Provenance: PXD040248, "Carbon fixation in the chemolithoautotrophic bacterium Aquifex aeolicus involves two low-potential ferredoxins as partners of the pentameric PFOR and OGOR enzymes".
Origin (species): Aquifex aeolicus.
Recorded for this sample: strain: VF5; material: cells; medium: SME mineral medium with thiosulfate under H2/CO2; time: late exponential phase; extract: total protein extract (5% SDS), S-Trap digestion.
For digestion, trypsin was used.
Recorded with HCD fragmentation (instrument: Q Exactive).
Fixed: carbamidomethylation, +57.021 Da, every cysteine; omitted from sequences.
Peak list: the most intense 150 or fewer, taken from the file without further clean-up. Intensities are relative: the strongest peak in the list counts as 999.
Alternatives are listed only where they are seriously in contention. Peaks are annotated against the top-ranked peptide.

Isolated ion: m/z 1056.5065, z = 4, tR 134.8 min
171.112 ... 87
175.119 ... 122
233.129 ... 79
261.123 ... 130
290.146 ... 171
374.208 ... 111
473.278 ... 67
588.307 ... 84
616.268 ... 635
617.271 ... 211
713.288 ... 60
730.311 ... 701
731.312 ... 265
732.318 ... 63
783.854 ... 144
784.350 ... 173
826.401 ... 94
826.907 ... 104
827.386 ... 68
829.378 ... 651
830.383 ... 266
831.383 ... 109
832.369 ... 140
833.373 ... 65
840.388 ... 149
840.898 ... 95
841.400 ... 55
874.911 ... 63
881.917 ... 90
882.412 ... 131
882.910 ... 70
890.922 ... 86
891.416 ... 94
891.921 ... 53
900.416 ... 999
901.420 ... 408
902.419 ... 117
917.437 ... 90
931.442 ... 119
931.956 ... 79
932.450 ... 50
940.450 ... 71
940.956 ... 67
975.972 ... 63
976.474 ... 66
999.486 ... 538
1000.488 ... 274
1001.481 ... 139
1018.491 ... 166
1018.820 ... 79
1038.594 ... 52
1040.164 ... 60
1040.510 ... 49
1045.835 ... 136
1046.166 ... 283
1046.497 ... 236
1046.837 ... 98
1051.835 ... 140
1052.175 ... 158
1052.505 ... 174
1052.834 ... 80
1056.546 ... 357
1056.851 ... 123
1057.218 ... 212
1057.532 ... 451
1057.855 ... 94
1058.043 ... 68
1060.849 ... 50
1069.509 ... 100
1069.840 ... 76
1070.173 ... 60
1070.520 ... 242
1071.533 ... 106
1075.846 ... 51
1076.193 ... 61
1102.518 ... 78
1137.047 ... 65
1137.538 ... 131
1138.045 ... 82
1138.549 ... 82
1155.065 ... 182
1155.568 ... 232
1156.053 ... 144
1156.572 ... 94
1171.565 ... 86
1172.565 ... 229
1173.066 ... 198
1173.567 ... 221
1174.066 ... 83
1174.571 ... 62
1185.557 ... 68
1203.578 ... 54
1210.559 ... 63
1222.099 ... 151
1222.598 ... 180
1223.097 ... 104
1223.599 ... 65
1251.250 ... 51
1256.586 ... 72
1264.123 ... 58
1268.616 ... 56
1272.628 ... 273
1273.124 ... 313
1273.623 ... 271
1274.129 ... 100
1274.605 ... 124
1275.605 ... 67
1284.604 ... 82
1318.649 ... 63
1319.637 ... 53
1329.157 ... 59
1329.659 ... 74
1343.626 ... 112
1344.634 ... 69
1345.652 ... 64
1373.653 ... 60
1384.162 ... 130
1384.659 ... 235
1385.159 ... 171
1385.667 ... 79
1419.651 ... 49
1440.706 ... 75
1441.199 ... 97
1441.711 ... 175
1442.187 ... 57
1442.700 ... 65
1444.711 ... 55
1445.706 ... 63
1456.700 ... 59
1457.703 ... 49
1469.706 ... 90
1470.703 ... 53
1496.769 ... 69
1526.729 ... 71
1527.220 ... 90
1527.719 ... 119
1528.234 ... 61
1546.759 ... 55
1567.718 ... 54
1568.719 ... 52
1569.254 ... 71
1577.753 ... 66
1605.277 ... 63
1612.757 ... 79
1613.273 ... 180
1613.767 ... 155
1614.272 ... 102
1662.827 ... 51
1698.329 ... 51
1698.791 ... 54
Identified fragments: y8+ at 900.416, y6+ at 730.311, y7+ at 829.378, y5+ at 616.268, y9+ at 999.486, y8+ M+1 at 901.420, y24++ M+1 at 1273.124, y9+ M+1 at 1000.488, y24++ at 1272.628, y24++ M+2 at 1273.623, y7+ M+1 at 830.383, y6+ M+1 at 731.312, y10+ at 1070.520, b25++ M+1 at 1384.659, b21++ M+1 at 1155.568, y22++ at 1172.565, y22++ M+2 at 1173.567, y5+ M+1 at 617.271, y22++ M+1 at 1173.066, b21++ at 1155.065, y23++ M+1 at 1222.598, b30++ M+1 at 1613.273, b26++ M+2 at 1441.711, b29+++ M+2 at 1052.505, b14++ M+1 at 784.350, b25++ M+2 at 1385.159, y2+ at 290.146, b29+++ M+1 at 1052.175, b30++ M+2 at 1613.767, y23++ at 1222.099, b15++ at 840.388, b14++ at 783.854, b7+ at 832.369, b29+++ at 1051.835, y8-H2O+ at 882.412, b25++ at 1384.162, b2+ at 261.123, y1+ at 175.119, b17-H2O++ at 931.442, b28++ M+2 at 1527.719, y8+ M+2 at 902.419, y13+ at 1343.626, b3+ at 374.208, y7+ M+2 at 831.383, y10+ M+1 at 1071.533, y23++ M+2 at 1223.097, b30++ M+3 at 1614.272, y24++ M+3 at 1274.129, y30+++ at 1069.509, b26++ M+1 at 1441.199, b15++ M+1 at 840.898, b16++ M+1 at 891.416, b16-H2O++ at 881.917, b28++ M+1 at 1527.220, internal VA at 171.112, b16++ at 890.922, y11+ at 1171.565, b5+ at 588.307, y22++ M+3 at 1174.066, b29+++ M+3 at 1052.834, a2+ at 233.129, b30++ at 1612.757, b25++ M+3 at 1385.667, y30+++ M+1 at 1069.840, b26++ at 1440.706, y25++ M+1 at 1329.659, b17++ at 940.450, b28++ at 1526.729, y13+ M+1 at 1344.634, b4+ at 473.278, b17++ M+1 at 940.956, b18++ M+1 at 976.474, y21++ at 1137.047, b7+ M+1 at 833.373, y23++ M+3 at 1223.599, b18++ at 975.972, y6+ M+2 at 732.318, b24++ at 1318.649, y30+++ M+2 at 1070.173, y6-NH3+ at 713.288, y14+ at 1456.700, y25++ at 1329.157, b15++ M+2 at 841.400, b22++ at 1203.578, b16++ M+2 at 891.921, y14+ M+1 at 1457.703
Plausible peptides:
  YPIVDEN(+0.98)GKDTGEFITVATTRPETMLGDTAVAVNPNDDR (confidence 90%)
PTMs: deamidation on N7
Chemical formula: C180H284N48O67S
Monoisotopic mass: 4222.0012 Da
Mass error: -1.0 ppm
Explained intensity: 70%
Bond coverage: 25 of 38
Organism: Aquifex aeolicus